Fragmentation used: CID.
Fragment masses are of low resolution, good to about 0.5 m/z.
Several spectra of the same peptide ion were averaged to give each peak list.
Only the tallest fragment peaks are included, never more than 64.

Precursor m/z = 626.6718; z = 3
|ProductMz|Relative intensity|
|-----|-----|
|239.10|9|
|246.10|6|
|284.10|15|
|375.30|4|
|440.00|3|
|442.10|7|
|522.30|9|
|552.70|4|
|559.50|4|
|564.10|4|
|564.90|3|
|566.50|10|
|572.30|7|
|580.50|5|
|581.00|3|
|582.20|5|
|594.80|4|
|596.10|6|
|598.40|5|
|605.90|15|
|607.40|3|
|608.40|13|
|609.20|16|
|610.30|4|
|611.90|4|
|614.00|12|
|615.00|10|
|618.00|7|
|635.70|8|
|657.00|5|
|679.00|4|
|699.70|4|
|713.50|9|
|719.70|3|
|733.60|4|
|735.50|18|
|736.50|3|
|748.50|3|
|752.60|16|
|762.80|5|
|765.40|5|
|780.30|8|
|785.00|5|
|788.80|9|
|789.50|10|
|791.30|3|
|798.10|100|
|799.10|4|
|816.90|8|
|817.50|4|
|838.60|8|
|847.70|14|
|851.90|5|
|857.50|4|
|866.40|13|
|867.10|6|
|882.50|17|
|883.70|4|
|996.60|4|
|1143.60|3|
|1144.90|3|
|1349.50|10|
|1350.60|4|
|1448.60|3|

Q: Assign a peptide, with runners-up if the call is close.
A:
1. LAVPGGALTSEFVNFEVK, 99%

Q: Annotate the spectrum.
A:
m/z 246.10: y2
m/z 284.10: b3
m/z 375.30: y3
m/z 522.30: y4
m/z 566.50: b7
m/z 572.30: b12²⁺
m/z 657.00: y11²⁺
m/z 679.00: b14²⁺
m/z 735.50: y6
m/z 736.50: y6 13C
m/z 752.60: b15²⁺
m/z 780.30: b9
m/z 798.10: y15²⁺
m/z 816.90: b16²⁺
m/z 838.60: y16-H2O²⁺
m/z 847.70: y16²⁺
m/z 857.50: b17-H2O²⁺
m/z 866.40: b17²⁺
m/z 882.50: y7
m/z 996.60: b11
m/z 1143.60: b12

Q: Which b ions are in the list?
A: b3, b7, b9, b11, b12, b14, b15, b16 and b17.

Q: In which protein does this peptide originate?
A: Serine/threonine-protein kinase tor2 (tor2, Q9Y7K2), residues 111 to 128.